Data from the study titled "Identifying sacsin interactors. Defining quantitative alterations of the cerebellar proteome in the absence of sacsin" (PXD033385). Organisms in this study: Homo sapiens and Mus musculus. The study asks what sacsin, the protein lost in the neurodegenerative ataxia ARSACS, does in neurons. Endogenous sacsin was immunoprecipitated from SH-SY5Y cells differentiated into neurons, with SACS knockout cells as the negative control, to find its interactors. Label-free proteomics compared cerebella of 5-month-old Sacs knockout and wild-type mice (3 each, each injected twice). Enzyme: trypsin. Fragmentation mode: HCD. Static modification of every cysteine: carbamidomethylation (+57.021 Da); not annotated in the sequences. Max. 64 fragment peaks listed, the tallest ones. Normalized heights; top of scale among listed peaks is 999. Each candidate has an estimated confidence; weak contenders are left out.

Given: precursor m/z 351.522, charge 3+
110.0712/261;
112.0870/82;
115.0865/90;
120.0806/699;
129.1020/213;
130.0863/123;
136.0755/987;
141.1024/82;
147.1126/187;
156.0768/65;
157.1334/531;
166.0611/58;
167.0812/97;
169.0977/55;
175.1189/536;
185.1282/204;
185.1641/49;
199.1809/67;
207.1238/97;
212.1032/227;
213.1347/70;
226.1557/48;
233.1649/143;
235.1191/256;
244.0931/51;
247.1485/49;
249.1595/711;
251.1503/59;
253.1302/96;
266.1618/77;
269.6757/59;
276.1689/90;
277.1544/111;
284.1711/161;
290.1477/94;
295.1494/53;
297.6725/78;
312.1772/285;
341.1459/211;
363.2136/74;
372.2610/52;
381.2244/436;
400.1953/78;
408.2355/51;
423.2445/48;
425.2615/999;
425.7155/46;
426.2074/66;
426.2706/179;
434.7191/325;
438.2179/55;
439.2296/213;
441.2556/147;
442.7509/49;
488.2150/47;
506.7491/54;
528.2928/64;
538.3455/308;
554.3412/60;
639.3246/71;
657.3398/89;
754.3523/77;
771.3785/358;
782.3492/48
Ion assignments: y1 (147.1126), y2 (284.1711), y3 (381.2244), y4 (528.2928), y5 (657.3398), y6 (771.3785), y7^2 (434.7191), y7^3 (290.1477), b2 (185.1282), y1-H2O (129.1020), y1-NH3 (130.0863), y2-H2O (266.1618), y3-H2O (363.2136), y5-H2O (639.3246), y6-NH3 (754.3523), y7-H2O^2 (425.7155), y7-NH3^2 (426.2074), a2 (157.1334), PNE internal (341.1459), PNEF internal (488.2150), immonium H (110.0712), immonium F (120.0806)
ID: LAPNEFPHK, 0.99
Modified residues: none
Elemental formula: C49H73N13O13
Monoisotopic mass: 1051.5451 Da
Measured neutral mass: 1051.544 Da